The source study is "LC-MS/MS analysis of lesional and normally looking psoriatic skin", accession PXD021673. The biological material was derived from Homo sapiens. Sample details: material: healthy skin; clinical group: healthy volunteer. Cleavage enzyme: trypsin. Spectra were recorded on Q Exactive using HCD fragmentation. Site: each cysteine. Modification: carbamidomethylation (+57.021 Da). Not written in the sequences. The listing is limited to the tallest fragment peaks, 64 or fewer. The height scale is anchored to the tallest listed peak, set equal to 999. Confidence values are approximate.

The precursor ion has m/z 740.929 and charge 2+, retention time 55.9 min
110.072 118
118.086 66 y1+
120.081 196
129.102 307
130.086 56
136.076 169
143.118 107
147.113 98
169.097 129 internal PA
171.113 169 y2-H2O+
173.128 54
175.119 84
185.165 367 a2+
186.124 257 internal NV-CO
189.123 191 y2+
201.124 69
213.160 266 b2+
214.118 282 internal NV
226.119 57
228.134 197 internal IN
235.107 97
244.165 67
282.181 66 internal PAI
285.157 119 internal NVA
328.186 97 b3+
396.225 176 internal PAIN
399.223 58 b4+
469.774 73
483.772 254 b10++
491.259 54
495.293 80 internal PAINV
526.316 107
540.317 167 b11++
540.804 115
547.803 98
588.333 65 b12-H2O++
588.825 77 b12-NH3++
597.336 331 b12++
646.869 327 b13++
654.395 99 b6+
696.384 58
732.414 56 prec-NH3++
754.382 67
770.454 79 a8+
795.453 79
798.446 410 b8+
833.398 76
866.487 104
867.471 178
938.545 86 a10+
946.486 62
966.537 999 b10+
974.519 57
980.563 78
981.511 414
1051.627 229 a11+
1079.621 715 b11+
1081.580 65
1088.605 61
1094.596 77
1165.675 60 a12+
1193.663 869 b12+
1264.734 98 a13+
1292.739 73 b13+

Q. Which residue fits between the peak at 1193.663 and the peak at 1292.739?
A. Taking the difference yields 99.076, in agreement with valine (V), residue mass 99.068.

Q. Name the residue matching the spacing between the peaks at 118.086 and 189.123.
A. With a residue mass of 71.037, alanine (A) matches the gap of 71.037.

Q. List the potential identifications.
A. VLDAVRGSPAINVAV, 0.99

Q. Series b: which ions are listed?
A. b2, b3, b4, b6, b8, b10, b11, b12 and b13.

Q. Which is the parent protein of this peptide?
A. Transthyretin (TTR, P02766), residues 36 to 50.

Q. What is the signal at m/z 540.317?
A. m/z 540.317 is b11++: the first 11 residues (VLDAVRGSPAI), charge 2+.

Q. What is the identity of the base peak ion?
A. Peak at m/z 966.537, assigned b10+: the first 10 residues (VLDAVRGSPA), charge 1+.